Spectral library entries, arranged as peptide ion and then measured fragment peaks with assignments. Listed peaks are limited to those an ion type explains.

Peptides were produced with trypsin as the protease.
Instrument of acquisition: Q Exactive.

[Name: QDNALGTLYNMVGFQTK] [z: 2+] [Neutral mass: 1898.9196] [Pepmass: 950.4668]
136.076 17 <immonium Y>
147.113 10 <y1+>
244.093 31 <b2+>
248.161 10 <y2+>
301.114 11 <internal DNA>
341.111 65 <b3-NH3+>
358.138 41 <b3+>
411.160 11 <b4-H2O+>
412.147 72 <b4-NH3+>
429.177 45 <b4+>
525.231 15 <b5-NH3+>
542.262 13 <b5+>
580.309 68 <y5+>
679.384 14 <y6+>
810.417 18 <y7+>
907.432 51 <y8-NH3+>
924.457 36 <y8+>
941.468 33 <p-H2O++>
1087.532 52 <y9+>
1200.607 19 <y10+>
1301.672 13 <y11+>
1358.683 100 <y12+>
Confidence: 0.99

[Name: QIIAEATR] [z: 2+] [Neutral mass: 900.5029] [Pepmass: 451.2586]
84.045 4 <immonium E-H2O>
86.097 100 <immonium L/I>
101.072 8 <a1+>
112.088 2 <immonium R-NH3>
157.134 7 <internal IA-CO>
158.093 6 <y1-NH3+>
173.093 3 <internal AT>
175.120 21 <y1+>
185.130 8 <internal IA>
201.088 6 <internal AE>
214.156 52 <a2+>
224.141 31 <b2-H2O+>
225.124 4 <b2-NH3+>
242.151 14 <b2+>
259.142 5 <y2-NH3+>
276.168 4 <y2+>
330.175 3 <y3-NH3+>
330.686 3 <y6++>
337.225 8 <b3-H2O+>
338.208 12 <b3-NH3+>
347.205 32 <y3+>
408.259 2 <b4-H2O+>
409.243 2 <b4-NH3+>
442.256 60 <p-H2O++>
458.233 3 <y4-H2O+>
476.249 35 <y4+>
547.287 87 <y5+>
643.339 1 <y6-NH3+>
660.372 89 <y6+>
773.456 4 <y7+>
Confidence: 0.99

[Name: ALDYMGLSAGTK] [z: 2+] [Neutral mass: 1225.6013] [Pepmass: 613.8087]
86.097 47 <immonium L/I>
88.040 2 <immonium D>
104.054 3 <immonium M>
129.103 8 <y1-H2O+>
130.087 4 <y1-NH3+>
136.077 15 <immonium Y>
147.114 8 <y1+>
157.135 100 <a2+>
185.130 43 <b2+>
201.125 2 <internal LS>
229.120 7 <internal LD>
248.163 4 <y2+>
251.104 17 <internal DY-CO>
267.118 3 <internal YM-CO>
279.100 8 <internal DY>
295.112 2 <internal YM>
300.157 45 <b3+>
305.184 11 <y3+>
376.222 12 <y4+>
392.184 2 <internal LDY>
410.140 3 <internal DYM>
445.243 3 <y5-H2O+>
463.257 21 <y5+>
467.162 4 <internal DYMG>
576.340 8 <y6+>
633.361 62 <y7+>
746.392 3 <y8-H2O+>
764.402 41 <y8+>
909.448 2 <y9-H2O+>
927.466 24 <y9+>
1024.482 6 <y10-H2O+>
1042.494 54 <y10+>
Confidence: 0.99

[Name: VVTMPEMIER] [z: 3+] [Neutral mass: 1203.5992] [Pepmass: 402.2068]
84.045 18 <immonium E-H2O>
86.097 100 <immonium L/I>
102.056 21 <immonium E>
104.054 24 <immonium M>
171.151 12 <a2+>
175.120 42 <y1+>
199.145 6 <b2+>
300.193 19 <b3+>
304.164 13 <y2+>
413.225 5 <b4-H2O+>
417.247 18 <y3+>
548.289 26 <y4+>
677.329 6 <y5+>
774.379 17 <y6+>
Confidence: 0.99

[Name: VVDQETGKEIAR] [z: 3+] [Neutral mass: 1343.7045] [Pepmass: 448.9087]
101.072 9 <immonium Q>
102.056 5 <immonium E>
157.134 3 <internal IA-CO>
171.150 85 <a2+>
175.120 13 <y1+>
185.129 4 <internal IA>
187.109 7 <internal VD-CO>
199.145 20 <b2+>
215.104 4 <internal VD>
244.094 26 <internal DQ>
246.157 9 <y2+>
343.164 4 <internal VDQ>
359.242 8 <y3+>
373.138 9 <internal DQE>
387.729 7 <y7++>
443.246 9 <y8-H2O++>
452.251 10 <y8++>
488.286 15 <y4+>
507.275 17 <y9-H2O++>
507.769 35 <y9-NH3++>
516.281 19 <y9++>
564.789 9 <y10-H2O++>
565.284 11 <y10-NH3++>
573.794 100 <y10++>
614.323 7 <y11-H2O++>
616.379 4 <y5+>
623.329 45 <y11++>
673.403 25 <y6+>
774.451 33 <y7+>
885.489 4 <y8-H2O+>
903.494 30 <y8+>
Confidence: 0.99